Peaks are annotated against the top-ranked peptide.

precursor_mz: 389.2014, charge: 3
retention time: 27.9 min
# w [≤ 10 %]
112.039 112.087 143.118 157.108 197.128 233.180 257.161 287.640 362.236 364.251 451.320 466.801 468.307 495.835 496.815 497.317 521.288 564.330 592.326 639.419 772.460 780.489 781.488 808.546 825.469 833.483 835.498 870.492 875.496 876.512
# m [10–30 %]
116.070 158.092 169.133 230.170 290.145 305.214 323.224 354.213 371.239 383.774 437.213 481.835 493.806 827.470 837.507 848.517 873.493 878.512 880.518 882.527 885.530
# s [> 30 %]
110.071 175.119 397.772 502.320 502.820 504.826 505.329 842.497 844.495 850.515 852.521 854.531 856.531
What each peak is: 110.071 = H immonium | 112.087 = R-NH3 immonium | 157.108 = y1-H2O | 158.092 = y1-NH3 | 175.119 = y1 | 287.640 = y4^2+ | 305.214 = whole tag | 437.213 = y3 | 521.288 = b2 | 564.330 = a3 | 592.326 = b3
Suggested sequence: (tmtpro)-DTAHDFR
How sure: moderate, 80%
Other candidates: none close
Neutral mass: 1164.582 Da

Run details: The sample material stems from Homo sapiens. Proteins were cut into peptides with trypsin. Instrument: Orbitrap Exploris 480, HCD.